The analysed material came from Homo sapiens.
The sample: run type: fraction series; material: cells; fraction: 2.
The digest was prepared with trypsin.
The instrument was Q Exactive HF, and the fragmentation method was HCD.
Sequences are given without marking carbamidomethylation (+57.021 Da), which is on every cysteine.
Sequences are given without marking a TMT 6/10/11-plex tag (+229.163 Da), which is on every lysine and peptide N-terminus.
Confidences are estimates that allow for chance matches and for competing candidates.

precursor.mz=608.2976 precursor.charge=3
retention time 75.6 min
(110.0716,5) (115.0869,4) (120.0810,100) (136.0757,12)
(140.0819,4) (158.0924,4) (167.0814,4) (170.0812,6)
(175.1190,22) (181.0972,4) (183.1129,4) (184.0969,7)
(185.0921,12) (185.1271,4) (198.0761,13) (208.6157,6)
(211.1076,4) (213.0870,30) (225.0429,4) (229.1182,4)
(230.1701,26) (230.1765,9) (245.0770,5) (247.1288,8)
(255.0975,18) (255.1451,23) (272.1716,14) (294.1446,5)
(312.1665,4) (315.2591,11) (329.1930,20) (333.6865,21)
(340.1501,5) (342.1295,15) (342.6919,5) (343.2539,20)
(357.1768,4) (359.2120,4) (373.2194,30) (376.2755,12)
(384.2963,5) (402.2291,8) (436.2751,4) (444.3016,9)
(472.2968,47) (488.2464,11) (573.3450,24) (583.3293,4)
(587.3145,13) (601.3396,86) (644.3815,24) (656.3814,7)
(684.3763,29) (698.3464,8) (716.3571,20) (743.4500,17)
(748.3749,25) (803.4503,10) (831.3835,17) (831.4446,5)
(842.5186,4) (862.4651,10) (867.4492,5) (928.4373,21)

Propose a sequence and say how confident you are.
#1 LEEM[+15.9949]FPDEVDTPR	0.99

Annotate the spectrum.
175.1190 -> y1, 272.1716 -> y2, 373.2194 -> y3, 488.2464 -> y4, 587.3145 -> y5, 716.3571 -> y6, 831.3835 -> y7, 928.4373 -> y8, 343.2539 -> b1, 472.2968 -> b2, 601.3396 -> b3, 748.3749 -> b4, 158.0924 -> y1-NH3, 255.1451 -> y2-NH3, 698.3464 -> y6-H2O, 583.3293 -> b3-H2O, 684.3763 -> b4-CH4SO, 831.4446 -> b5-CH4SO, 315.2591 -> a1, 444.3016 -> a2, 573.3450 -> a3, 185.0921 -> int PD-CO, 211.1076 -> int EV-H2O, 213.0870 -> int PD, 229.1182 -> int EV, 245.0770 -> int DE, 342.1295 -> int PDE, 120.0810 -> immonium F, 230.1701 -> whole tag

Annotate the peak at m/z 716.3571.
m/z 716.3571 corresponds to y6, i.e. the last 6 residues (EVDTPR), charge 1+.